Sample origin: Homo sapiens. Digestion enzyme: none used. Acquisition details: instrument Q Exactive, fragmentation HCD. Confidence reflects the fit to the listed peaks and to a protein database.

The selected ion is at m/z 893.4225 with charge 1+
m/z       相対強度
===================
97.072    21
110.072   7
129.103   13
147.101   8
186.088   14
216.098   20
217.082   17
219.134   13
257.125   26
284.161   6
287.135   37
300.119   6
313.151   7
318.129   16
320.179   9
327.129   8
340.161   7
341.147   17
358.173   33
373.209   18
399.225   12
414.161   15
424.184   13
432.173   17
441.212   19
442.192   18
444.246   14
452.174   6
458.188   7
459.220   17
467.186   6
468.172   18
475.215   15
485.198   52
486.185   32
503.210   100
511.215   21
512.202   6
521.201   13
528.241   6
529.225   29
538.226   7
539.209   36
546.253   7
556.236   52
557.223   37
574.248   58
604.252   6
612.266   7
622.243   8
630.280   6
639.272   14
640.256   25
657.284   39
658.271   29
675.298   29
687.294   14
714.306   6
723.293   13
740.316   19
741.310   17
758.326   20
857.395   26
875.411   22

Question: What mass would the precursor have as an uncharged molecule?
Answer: It comes to 892.415 Da, via (m/z − 1.00728) × 1.

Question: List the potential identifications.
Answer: SETNAATTV
Probability: 99%

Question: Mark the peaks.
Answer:
internal-NA 186.088
internal-TN 216.098
b2 217.082
y2 219.134
internal-NAA 257.125
internal-TNA 287.135
b3 318.129
y3 320.179
internal-TNAA 358.173
y4-H2O 373.209
b4-H2O 414.161
b4 432.173
y5-H2O 444.246
a5 475.215
b5-H2O 485.198
b5-NH3 486.185
b5 503.210
a6 546.253
b6-H2O 556.236
b6-NH3 557.223
b6 574.248
b7-H2O 657.284
b7-NH3 658.271
b7 675.298
b8-H2O 758.326
precursor-H2O 875.411